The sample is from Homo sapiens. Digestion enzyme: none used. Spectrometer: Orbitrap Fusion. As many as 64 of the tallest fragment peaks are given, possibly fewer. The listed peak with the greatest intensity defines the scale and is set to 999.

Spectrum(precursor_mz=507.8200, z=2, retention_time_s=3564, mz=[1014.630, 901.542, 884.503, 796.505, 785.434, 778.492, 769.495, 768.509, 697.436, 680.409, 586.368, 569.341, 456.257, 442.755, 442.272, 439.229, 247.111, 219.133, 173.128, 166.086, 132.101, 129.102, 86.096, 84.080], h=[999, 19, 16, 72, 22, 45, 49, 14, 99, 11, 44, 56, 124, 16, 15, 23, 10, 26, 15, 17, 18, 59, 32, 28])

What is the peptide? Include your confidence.
RLADLKVSI
How sure: 99%
Could also be: none found

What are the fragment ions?
132.101 = y1 +I | 219.133 = y2 +S | 456.257 = b4 | 569.341 = b5 +L | 697.436 = b6 +K | 796.505 = b7 +V | 442.272 = b8^2 +S | 439.229 = b4-17 | 680.409 = b6-17 | 778.492 = b7-18 | 768.509 = a7 | 1014.630 = precursor | 84.080 = K-17 immonium | 86.096 = L/I immonium

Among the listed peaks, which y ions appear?
y1 and y2.